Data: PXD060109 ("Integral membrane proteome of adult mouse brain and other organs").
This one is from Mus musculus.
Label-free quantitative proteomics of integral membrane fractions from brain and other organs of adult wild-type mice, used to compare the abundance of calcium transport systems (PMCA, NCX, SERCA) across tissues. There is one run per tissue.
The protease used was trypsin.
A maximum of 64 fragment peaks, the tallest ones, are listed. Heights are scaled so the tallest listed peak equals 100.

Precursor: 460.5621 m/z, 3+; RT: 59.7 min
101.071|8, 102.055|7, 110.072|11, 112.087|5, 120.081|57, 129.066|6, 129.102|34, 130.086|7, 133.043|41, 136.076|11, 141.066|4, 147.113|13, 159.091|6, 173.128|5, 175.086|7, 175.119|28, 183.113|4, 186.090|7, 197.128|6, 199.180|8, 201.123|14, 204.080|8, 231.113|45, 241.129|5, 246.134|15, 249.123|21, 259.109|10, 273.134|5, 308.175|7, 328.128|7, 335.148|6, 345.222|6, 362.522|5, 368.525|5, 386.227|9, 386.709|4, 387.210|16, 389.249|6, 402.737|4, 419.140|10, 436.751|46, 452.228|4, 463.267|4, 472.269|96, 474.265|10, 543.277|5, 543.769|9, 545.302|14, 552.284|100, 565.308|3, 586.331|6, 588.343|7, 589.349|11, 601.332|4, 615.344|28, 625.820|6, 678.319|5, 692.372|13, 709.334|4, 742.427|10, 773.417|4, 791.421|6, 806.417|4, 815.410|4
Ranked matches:
#1 EFC[Carbamidomethyl]ATRPELTR (0.99)
Mods: carbamidomethylation on C3 | Molecular formula: C58H94N18O19S | Explained intensity: 56% | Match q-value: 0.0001 | From protein: G protein-coupled receptor kinase 6 (Grk6, O70293) | Neutral mass: 1378.664 Da | Residues the ladder does not order: P7-E8, L9-T10
Explained peaks: y1 175.12, y3 389.25, y5 615.34, y5 2+ 308.18, y6 2+ 386.23, y7 2+ 436.75, y8 2+ 472.27, y9 2+ 552.28, y9 3+ 368.53, y10 2+ 625.82, y8-H2O 2+ 463.27, y9-H2O 2+ 543.28, y9-NH3 2+ 543.77, b2-H2O 259.11, b3-H2O 419.14, a1 102.06, a2 249.12, immonium R-NH3 112.09, immonium F 120.08, immonium C(cam) 133.04
Further peaks fit a co-eluting peptide: EVFAEAVR, 2+, precursor 460.75. Ions: y3 345.22, y4 474.27, y5 545.30, y6 692.37